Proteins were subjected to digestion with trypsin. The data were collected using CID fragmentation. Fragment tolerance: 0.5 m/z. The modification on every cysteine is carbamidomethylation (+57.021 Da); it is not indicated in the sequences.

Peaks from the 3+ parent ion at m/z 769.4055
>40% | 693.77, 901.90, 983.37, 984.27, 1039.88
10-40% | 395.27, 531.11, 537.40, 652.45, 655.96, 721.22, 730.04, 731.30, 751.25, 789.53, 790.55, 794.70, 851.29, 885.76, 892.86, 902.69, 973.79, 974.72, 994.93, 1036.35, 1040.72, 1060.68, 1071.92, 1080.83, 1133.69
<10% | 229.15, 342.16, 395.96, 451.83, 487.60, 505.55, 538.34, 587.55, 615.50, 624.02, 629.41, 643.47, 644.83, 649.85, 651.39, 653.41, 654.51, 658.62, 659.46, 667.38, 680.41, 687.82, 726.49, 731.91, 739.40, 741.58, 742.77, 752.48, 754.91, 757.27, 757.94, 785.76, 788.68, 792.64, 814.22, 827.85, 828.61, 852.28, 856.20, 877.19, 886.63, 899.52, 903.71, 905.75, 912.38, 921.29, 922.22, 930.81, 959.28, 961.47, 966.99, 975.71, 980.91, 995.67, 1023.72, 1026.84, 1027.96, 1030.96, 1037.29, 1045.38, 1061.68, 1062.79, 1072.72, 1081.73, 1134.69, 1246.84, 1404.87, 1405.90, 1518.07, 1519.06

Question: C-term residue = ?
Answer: Lysine (K)

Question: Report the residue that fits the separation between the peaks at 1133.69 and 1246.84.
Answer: The two peaks differ by 113.15; this matches leucine or isoleucine (L/I), residue mass 113.08.

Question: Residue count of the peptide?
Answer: 20 residues in total.

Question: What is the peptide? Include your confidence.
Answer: DLLYTLERELSALHDAFTAK [firm, 99%]

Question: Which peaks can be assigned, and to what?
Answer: 229.15: b2 | 395.27: y7(2+) | 451.83: y8(2+) | 531.11: y10(2+) | 537.40: y5 | 538.34: y5+i | 587.55: y11(2+) | 624.02: b10(2+) | 652.45: y6 | 653.41: y6+i | 655.96: y17(3+) | 667.38: b11(2+) | 693.77: y18(3+) | 730.04: y13(2+) | 731.30: y19(3+) | 789.53: y7 | 790.55: y7+i | 794.70: y14(2+) | 851.29: y15(2+) | 885.76: b15(2+) | 901.90: y16(2+) | 921.29: b16(2+) | 983.37: y17(2+) | 994.93: b17(2+) | 1036.35: b18-18(2+) | 1039.88: y18(2+) | 1045.38: b18(2+) | 1060.68: y10 | 1061.68: y10+i | 1080.83: b19(2+) | 1133.69: b9 | 1134.69: b9+i | 1246.84: b10 | 1404.87: b12 | 1518.07: b13 | 1519.06: b13+i

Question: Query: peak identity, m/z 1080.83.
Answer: m/z 1080.83, ion b19(2+), the first 19 residues (DLLYTLERELSALHDAFTA), charge 2+.

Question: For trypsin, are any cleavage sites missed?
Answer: Missed cleavages: 1; C-terminal to R8.

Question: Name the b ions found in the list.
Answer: b2, b9, b10, b11, b12, b13, b15, b16, b17, b18 and b19.